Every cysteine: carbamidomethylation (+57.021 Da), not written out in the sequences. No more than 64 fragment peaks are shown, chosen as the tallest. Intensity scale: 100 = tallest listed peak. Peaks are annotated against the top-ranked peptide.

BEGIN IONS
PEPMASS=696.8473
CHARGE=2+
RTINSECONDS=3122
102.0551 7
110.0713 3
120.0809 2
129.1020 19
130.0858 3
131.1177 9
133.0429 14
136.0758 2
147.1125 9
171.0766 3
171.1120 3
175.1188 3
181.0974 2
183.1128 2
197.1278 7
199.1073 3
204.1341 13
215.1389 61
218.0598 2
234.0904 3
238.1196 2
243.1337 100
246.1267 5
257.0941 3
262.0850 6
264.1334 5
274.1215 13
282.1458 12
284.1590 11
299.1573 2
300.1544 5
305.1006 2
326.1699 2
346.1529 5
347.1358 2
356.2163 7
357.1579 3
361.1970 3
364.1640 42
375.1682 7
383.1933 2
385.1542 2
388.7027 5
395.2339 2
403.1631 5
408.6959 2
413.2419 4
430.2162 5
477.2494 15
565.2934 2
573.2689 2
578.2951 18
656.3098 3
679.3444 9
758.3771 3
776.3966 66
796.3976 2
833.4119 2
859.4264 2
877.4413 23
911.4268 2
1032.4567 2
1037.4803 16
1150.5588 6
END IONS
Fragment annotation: {"y1": 147.1125, "y2": 204.1341, "y3": 364.1640, "y4": 477.2494, "y5": 578.2951, "y6": 679.3444, "y7": 776.3966, "y7 2+": 388.7027, "y8": 877.4413, "y9": 1037.4803, "y10": 1150.5588, "b2": 243.1337, "b3": 356.2163, "y1-H2O": 129.1020, "y1-NH3": 130.0858, "y3-H2O": 346.1529, "y3-NH3": 347.1358, "y8-H2O": 859.4264, "y8-H2O 2+": 430.2162, "a2": 215.1389, "internal-TP-CO": 171.1120, "internal-TP-H2O": 181.0974, "internal-TP": 199.1073, "internal-CG": 218.0598, "internal-CT-CO": 234.0904, "internal-IC-CO": 246.1267, "internal-CT": 262.0850, "internal-IC": 274.1215, "internal-TPT-H2O": 282.1458, "internal-TPT": 300.1544, "internal-ICT-H2O": 357.1579, "internal-ICT": 375.1682, "internal-EIC-H2O": 385.1542, "internal-EIC": 403.1631, "internal-PTTL": 413.2419, "internal-PTTLC": 573.2689, "Imm-E": 102.0551, "Imm-C(cam)": 133.0429}
Hits:
1. IEICTPTTLCGK (confidence 0.99)
Modifications: only the fixed ones
Calculated mass: 1391.6789 Da
Mass error: +0.8 ppm
Intensity explained: 86%
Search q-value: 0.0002
Measured neutral mass: 1391.680 Da

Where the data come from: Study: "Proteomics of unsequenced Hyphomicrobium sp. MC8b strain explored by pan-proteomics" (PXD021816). The sample under study is from Hyphomicrobium sp. MC8b. Sample details: strain: MC8b; material: cells; medium: mineral minimal medium; time: exponential phase; genome: PRJEB40967. Proteolysis was carried out with trypsin. MS instrument: Q Exactive HF.